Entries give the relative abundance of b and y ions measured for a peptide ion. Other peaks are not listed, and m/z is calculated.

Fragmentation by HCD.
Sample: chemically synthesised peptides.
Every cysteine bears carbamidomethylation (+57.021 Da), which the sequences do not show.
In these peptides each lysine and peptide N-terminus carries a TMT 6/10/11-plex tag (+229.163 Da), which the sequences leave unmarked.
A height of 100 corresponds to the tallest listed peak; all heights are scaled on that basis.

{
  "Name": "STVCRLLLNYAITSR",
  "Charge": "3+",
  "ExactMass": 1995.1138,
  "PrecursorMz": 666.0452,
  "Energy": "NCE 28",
  "MZ": [175.119, 262.151, 317.202, 363.199, 417.229, 418.250, 473.771, 476.283, 517.318, 530.313, 547.320, 586.855, 643.876, 677.349, 710.383, 725.408, 760.926, 789.943, 817.469, 824.426, 840.467, 867.992, 911.508, 937.510, 1163.678],
  "I": [100, 10, 15, 15, 78, 7, 15, 17, 36, 22, 25, 17, 59, 8, 32, 41, 83, 12, 54, 31, 17, 22, 25, 20, 12],
  "annotation": ["y1", "y2", "b1", "y3", "b5++", "b2", "b6++", "y4", "b3", "b7++", "y5", "b8++", "b9++", "b4", "y6", "b10++", "b11++", "y13++", "b12++", "y7", "y14++", "b13++", "b14++", "y8", "y10"]
}

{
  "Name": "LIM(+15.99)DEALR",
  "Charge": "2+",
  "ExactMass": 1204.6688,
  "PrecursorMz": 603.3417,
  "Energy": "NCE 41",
  "MZ": [175.119, 288.203, 343.254, 359.240, 456.338, 488.283, 603.310, 718.401, 847.443, 918.480],
  "I": [100, 7, 69, 42, 41, 96, 15, 11, 7, 4],
  "annotation": ["y1", "y2", "b1", "y3", "b2", "y4", "y5", "b4", "b5", "b6"]
}

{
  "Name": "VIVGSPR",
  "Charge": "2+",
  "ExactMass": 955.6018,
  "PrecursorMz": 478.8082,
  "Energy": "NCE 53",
  "MZ": [175.119, 272.172, 329.239, 359.204, 416.225, 442.323, 515.294, 541.391, 598.413, 628.378],
  "I": [58, 22, 100, 3, 6, 59, 4, 12, 11, 3],
  "annotation": ["y1", "y2", "b1", "y3", "y4", "b2", "y5", "b3", "b4", "y6"]
}

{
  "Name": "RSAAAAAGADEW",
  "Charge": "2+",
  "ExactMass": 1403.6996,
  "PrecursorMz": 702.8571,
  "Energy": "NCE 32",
  "MZ": [205.097, 334.140, 379.230, 386.271, 414.748, 443.259, 449.167, 478.777, 536.291, 544.340, 577.225, 600.812, 615.378, 648.262, 686.415, 757.452, 828.489, 885.510, 956.547, 1071.574, 1200.617],
  "I": [11, 2, 4, 2, 5, 10, 1, 9, 100, 2, 1, 48, 2, 1, 4, 5, 5, 4, 5, 9, 5],
  "annotation": ["y1", "y2", "b6++", "b1", "b7++", "b8++", "y3", "b9++", "b10++", "b3", "y5", "b11++", "b4", "y6", "b5", "b6", "b7", "b8", "b9", "b10", "b11"]
}

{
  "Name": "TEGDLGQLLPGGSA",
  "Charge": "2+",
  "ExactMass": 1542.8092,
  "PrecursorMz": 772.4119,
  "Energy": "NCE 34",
  "MZ": [177.087, 234.108, 291.130, 331.218, 388.183, 460.260, 501.267, 517.282, 632.309, 745.393, 802.414, 930.473, 1043.557, 1156.641],
  "I": [2, 3, 3, 2, 100, 3, 5, 1, 17, 12, 7, 41, 39, 33],
  "annotation": ["y2", "y3", "y4", "b1", "y5", "b2", "y6", "b3", "b4", "b5", "b6", "b7", "b8", "b9"]
}

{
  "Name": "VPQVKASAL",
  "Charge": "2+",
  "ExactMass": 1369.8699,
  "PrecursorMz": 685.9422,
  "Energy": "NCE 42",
  "MZ": [132.102, 203.139, 329.239, 426.291, 505.842, 521.827, 541.360, 554.350, 584.876, 620.395, 653.418, 718.466, 817.534, 945.593, 1042.646],
  "I": [1, 1, 100, 2, 5, 2, 4, 9, 5, 2, 5, 17, 11, 4, 38],
  "annotation": ["y1", "y2", "b1", "b2", "b5++", "y8++", "b6++", "b3", "b7++", "b8++", "b4", "y5", "y6", "y7", "y8"]
}

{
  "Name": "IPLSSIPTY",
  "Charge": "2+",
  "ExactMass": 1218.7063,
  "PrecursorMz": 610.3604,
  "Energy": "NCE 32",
  "MZ": [182.081, 283.129, 343.254, 380.182, 553.391, 640.423, 727.455, 840.539],
  "I": [6, 21, 37, 71, 5, 10, 100, 83],
  "annotation": ["y1", "y2", "b1", "y3", "b3", "b4", "b5", "b6"]
}

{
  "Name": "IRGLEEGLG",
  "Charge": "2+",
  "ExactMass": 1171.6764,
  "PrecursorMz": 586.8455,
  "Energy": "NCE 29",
  "MZ": [189.123, 246.145, 335.234, 343.254, 375.187, 399.755, 464.277, 492.787, 499.355, 549.329, 669.461, 798.503, 830.437, 927.546, 984.568],
  "I": [9, 2, 1, 1, 1, 20, 47, 40, 2, 100, 1, 4, 2, 6, 16],
  "annotation": ["y2", "y3", "b4++", "b1", "y4", "b5++", "b6++", "b7++", "b2", "b8++", "b4", "b5", "y8", "b6", "b7"]
}

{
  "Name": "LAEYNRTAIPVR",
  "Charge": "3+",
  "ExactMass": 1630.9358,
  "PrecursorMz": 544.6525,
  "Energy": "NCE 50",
  "MZ": [175.119, 186.124, 274.187, 343.254, 371.240, 414.291, 463.780, 484.324, 488.774, 539.298, 543.334, 555.361, 574.817, 631.359, 645.352, 656.409, 706.397, 729.419, 820.440, 976.541, 1077.589, 1148.626],
  "I": [100, 4, 5, 37, 37, 38, 1, 9, 12, 17, 51, 18, 21, 5, 1, 18, 12, 1, 11, 1, 8, 2],
  "annotation": ["y1", "y3++", "y2", "b1", "y3", "b2", "y8++", "y4", "b6++", "b7++", "b3", "y5", "b8++", "b9++", "y11++", "y6", "b4", "b11++", "b5", "b6", "b7", "b8"]
}

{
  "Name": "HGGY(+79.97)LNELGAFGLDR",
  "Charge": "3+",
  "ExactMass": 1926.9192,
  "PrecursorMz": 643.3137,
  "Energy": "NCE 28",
  "MZ": [175.119, 290.146, 304.164, 362.654, 367.229, 403.230, 419.197, 424.735, 460.251, 476.218, 481.272, 540.739, 597.281, 607.320, 625.792, 661.311, 678.357, 724.302, 735.378, 837.386, 848.462, 951.429, 977.505, 1080.471, 1091.548],
  "I": [4, 1, 1, 13, 1, 2, 8, 3, 14, 35, 1, 100, 15, 20, 20, 6, 10, 6, 68, 7, 16, 5, 4, 7, 2],
  "annotation": ["y1", "y2", "y5++", "b4++", "b1", "y3", "b5++", "y8++", "y4", "b6++", "b3", "b7++", "b8++", "y5", "b9++", "b10++", "y6", "b4", "y7", "b5", "y8", "b6", "y9", "b7", "y10"]
}